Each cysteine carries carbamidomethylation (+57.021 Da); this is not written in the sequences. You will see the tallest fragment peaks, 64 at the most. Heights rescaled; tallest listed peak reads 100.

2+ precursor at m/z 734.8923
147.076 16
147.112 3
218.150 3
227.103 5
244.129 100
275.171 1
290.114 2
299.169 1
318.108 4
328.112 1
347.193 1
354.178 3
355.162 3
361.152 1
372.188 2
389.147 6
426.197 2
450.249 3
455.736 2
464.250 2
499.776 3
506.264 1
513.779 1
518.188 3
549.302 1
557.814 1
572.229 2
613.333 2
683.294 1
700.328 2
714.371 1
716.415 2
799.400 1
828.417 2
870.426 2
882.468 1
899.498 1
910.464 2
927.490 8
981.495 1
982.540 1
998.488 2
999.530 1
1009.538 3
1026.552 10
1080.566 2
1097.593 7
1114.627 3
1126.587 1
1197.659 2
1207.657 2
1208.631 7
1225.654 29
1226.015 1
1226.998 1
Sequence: KVKDENNVVAQPQ 99%
PTMs: none
Formula: C62H105N19O22
Theoretical neutral mass: 1467.7682 Da
Bond coverage: 8 of 12
Protein: Zinc-alpha-2-glycoprotein (Azgp1, Q64726)
Organism: Mus musculus
Neutral mass: 1467.770 Da
Order not fixed by the main ion series: K1-D4, E5-N6
Ions assigned:
147.076 16 y1
147.112 3 n/a
218.150 3 n/a
227.103 5 y2-NH3
244.129 100 y2
275.171 1 n/a
290.114 2 n/a
299.169 1 internal VAQ
318.108 4 n/a
328.112 1 n/a
347.193 1 n/a
354.178 3 y3-H2O
355.162 3 y3-NH3
361.152 1 n/a
372.188 2 y3
389.147 6 n/a
426.197 2 y4-NH3
450.249 3 n/a
455.736 2 b8-NH3++
464.250 2 b8++
499.776 3 n/a
506.264 1 n/a
513.779 1 b9++
518.188 3 n/a
549.302 1 b10++
557.814 1 n/a
572.229 2 n/a
613.333 2 b11++
683.294 1 n/a
700.328 2 n/a
714.371 1 b6
716.415 2 n/a
799.400 1 n/a
828.417 2 b7
870.426 2 n/a
882.468 1 n/a
899.498 1 a8
910.464 2 b8-NH3
927.490 8 b8
981.495 1 n/a
982.540 1 n/a
998.488 2 y9
999.530 1 n/a
1009.538 3 b9-NH3
1026.552 10 b9
1080.566 2 b10-NH3
1097.593 7 b10
1114.627 3 n/a
1126.587 1 n/a
1197.659 2 a11
1207.657 2 b11-H2O
1208.631 7 b11-NH3
1225.654 29 b11
1226.015 1 n/a
1226.998 1 n/a

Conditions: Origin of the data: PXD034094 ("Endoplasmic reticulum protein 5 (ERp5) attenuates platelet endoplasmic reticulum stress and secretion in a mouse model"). Derived from Mus musculus. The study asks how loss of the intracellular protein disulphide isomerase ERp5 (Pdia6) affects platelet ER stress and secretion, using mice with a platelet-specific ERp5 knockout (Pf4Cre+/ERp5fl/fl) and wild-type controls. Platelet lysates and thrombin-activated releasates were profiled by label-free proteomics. Recorded for this sample: genotype: wild type; material: platelet releasate; treatment: thrombin 0.5 U/ml; time: 5 min; sex: male. The peptides come from proteins digested with trypsin. Instrument: Q Exactive HF, HCD.